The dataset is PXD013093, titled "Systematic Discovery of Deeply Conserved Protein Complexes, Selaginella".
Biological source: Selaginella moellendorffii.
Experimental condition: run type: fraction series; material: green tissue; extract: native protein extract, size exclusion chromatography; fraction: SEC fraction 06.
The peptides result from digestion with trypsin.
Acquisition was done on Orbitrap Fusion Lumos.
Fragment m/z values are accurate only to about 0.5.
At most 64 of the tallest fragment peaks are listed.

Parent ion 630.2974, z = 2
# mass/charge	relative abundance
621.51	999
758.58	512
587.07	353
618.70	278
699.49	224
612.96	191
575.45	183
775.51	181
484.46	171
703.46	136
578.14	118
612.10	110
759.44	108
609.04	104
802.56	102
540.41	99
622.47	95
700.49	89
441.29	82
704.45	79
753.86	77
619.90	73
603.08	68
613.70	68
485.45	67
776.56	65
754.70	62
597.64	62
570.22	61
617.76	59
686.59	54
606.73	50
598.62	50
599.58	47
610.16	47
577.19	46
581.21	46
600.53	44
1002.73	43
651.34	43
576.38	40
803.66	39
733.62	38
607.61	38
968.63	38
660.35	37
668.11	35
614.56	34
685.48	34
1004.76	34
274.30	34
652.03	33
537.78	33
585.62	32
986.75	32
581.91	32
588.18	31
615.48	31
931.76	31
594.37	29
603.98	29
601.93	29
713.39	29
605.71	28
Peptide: QEAEVQGEDVR
Estimated confidence: 0.99
Close rivals: none close
Modifications: none; Monoisotopic mass: 1258.5790 Da; Intensity explained: 30%; Cleavages seen: 5 of 10; From protein: SH3 domain-containing protein (SELMODRAFT_164821, D8QRJ8); Position in protein: 163-173
Fragment assignments: 274.30 = y2 +VR | 575.45 = y5 +GED | 703.46 = y6 +Q | 802.56 = y7 +V | 1002.73 = y9 +AE | 441.29 = b4-17 | 540.41 = b5-17 | 968.63 = b9-18 | 621.51 = precursor-18(2+) | 576.38 = y5 iso1 | 704.45 = y6 iso1 | 803.66 = y7 iso1